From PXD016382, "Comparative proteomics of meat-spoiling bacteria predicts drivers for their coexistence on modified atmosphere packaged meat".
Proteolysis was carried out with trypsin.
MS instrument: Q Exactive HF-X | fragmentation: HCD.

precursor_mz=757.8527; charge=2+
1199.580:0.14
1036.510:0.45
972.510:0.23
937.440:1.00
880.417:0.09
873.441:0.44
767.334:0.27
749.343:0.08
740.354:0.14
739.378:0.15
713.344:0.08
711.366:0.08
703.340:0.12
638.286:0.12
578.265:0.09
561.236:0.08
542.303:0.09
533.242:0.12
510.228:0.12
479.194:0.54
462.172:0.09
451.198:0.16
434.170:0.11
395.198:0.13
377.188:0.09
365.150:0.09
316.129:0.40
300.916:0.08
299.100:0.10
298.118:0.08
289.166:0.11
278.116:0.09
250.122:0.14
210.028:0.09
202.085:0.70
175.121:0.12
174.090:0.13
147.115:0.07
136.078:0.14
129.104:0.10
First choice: NSNYVGIEQDTM[Oxidation]K
Probability correct: 0.99
Elemental formula: C62H99N17O25S; Calculated monoisotopic mass: 1513.6719 Da; Precursor mass error: +12.5 ppm; Cleavages seen: 10 of 12; Neutral mass: 1513.691 Da
Assignments: {"y_1-H2O": 129.104, "imm. Y": 136.078, "y_1": 147.115, "a_2": 174.090, "b_2": 202.085, "internal-NY-CO": 250.122, "internal-NY": 278.116, "b_3-H2O": 298.118, "b_3-NH3": 299.100, "b_3": 316.129, "internal-SNY": 365.150, "y_3-H2O": 377.188, "y_3": 395.198, "a_4": 451.198, "b_4-NH3": 462.172, "b_4": 479.194, "y_4": 510.228, "b_5-NH3": 561.236, "b_5": 578.265, "y_5": 638.286, "precursor-NH3++": 749.343, "y_6": 767.334, "y_8-CH4SO": 873.441, "y_7": 880.417, "y_8": 937.440, "y_9-CH4SO": 972.510, "y_9": 1036.510, "y_10": 1199.580}